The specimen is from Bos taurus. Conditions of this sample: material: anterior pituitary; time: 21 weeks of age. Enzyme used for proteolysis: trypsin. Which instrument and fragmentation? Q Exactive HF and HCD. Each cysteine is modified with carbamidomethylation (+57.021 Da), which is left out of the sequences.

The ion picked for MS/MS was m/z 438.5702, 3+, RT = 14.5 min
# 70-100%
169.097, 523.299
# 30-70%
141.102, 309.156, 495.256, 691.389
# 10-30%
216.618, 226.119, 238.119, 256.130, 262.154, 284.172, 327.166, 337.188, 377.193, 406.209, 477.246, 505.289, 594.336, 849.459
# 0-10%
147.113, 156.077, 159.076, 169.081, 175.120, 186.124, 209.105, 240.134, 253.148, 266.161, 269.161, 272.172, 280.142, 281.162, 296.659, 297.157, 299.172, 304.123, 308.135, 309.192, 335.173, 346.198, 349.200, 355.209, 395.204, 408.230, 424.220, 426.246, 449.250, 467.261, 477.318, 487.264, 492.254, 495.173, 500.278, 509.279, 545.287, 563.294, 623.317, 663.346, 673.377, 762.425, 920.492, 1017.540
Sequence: GAPAPASAPAPAAHK (confidence 0.99)
Mods: none
Calculated mass: 1312.6888 Da
Error: -0.0 ppm
Bond coverage: 12 of 14
From protein: H1.10 linker histone (H1-10, F1MMU4)
Location: 266-280
Organism: Bos taurus
Assignments: 523.299: y(5), 495.256: PAPASA internal, 691.389: y(7), 327.166: APAS internal, 238.119: PAS-18 internal, 256.130: PAS internal, 337.188: APAP internal, 226.119: b(3), 849.459: y(9), 284.172: y(2), 594.336: y(6), 377.193: PAAH internal, 262.154: y(5)^2+, 266.161: y(2)-18, 424.220: PAPAS internal, 240.134: APA internal, 346.198: y(7)^2+, 355.209: y(3), 509.279: y(11)^2+, 426.246: y(4), 920.492: y(10), 147.113: y(1), 762.425: y(8), 545.287: PAPAAH internal, 1017.540: y(11), 297.157: b(4), 269.161: a(4), 280.142: AAH internal, 623.317: b(8), 500.278: y(11)-18^2+